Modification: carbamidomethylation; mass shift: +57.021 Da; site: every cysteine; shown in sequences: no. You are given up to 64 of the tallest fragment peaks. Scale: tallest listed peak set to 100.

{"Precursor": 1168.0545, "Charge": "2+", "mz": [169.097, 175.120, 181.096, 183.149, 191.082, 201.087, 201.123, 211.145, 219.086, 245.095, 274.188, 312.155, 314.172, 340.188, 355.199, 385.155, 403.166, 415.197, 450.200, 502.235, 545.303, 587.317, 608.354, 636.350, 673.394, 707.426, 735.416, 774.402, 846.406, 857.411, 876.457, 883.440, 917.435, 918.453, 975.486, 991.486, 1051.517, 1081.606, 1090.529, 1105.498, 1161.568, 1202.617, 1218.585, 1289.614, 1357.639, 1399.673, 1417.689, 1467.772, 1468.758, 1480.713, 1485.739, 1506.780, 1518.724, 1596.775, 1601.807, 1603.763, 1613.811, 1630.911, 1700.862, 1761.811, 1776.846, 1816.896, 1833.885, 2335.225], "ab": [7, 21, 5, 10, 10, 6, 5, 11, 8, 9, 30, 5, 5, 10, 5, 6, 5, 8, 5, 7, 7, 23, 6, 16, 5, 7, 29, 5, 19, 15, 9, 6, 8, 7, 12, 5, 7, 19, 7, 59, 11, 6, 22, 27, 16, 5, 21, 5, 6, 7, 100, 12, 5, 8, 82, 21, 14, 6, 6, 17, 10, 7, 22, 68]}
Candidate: M(+15.99)PSAVGYQPNLADEMGLLQER
Assignment confidence: very strong, 99%
Monoisotopic mass: 2334.0984 Da
Precursor error: -1.7 ppm
Share of listed intensity explained: 28%
From protein: ATP synthase subunit beta (atpD, A0ABY3YZ45)
Location: 279-299
Order taken from the database: M1-P2, S3-A4, P9-L11, E14-L17, L18-E20
Fragment ions: y1 175.120, y4 545.303, y8 975.486, y9 1090.529, y10 1161.568, y13 1485.739, y14 1613.811, y15 1776.846, y16 1833.885, y16²⁺ 917.435, b2 245.095, b4 403.166, b5 502.235, y3-NH3 415.197, y14-NH3 1596.775, b2-CH4SO 181.096, b4-H2O 385.155, int. PSAV 355.199

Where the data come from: Organism of origin: Streptomyces rimosus subsp. rimosus. Recorded for this sample: material: cells. The sample was digested using trypsin. Instrument for these spectra: Q Exactive HF. Charge deconvolution was applied to those fragments whose charge was readable.